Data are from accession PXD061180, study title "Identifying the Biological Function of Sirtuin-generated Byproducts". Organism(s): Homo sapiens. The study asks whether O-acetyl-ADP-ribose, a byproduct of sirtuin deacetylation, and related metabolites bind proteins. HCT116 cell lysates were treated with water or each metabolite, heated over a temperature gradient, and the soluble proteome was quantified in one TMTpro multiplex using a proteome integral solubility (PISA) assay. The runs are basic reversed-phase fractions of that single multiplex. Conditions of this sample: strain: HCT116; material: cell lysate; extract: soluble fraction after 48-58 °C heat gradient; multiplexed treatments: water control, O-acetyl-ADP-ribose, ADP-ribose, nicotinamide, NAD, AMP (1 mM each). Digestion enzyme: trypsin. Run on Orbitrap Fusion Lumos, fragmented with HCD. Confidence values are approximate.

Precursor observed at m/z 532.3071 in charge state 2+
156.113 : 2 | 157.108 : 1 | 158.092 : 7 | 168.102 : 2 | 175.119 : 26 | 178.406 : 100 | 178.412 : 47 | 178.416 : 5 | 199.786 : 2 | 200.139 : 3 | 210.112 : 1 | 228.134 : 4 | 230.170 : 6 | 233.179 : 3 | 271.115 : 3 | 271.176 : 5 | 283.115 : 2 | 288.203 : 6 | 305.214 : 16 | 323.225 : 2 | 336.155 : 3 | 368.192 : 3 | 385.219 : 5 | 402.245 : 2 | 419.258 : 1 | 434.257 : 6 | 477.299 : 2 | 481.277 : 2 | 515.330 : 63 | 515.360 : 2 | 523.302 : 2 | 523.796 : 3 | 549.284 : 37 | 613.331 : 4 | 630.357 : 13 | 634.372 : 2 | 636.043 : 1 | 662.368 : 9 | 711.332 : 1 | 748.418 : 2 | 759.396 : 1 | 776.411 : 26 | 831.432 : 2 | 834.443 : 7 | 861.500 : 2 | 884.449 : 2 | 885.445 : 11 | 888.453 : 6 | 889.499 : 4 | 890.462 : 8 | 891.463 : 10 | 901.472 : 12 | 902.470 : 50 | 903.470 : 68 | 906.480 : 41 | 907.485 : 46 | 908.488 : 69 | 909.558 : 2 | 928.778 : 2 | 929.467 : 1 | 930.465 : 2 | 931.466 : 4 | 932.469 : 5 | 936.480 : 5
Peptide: [TMTpro]-EDGGIIR
Posterior probability: 75%
Lower-ranked matches: [TMTpro]-EDGVALR (prob. 5%); something else (prob. 20%)
Observed mass: 1062.600 Da
Fragment ions, taking the likeliest candidate:
ion	m/z
y1	175.119
y2	288.203
y5	515.330
y6	630.357
b1	434.257
b2	549.284
b5	776.411
b6	889.499
y1-H2O	157.108
y1-NH3	158.092
y2-NH3	271.176
y6-NH3	613.331
a5	748.418
a6	861.500
parent-H2O++	523.302
parent-NH3++	523.796
GGI internal	228.134
whole tag	305.214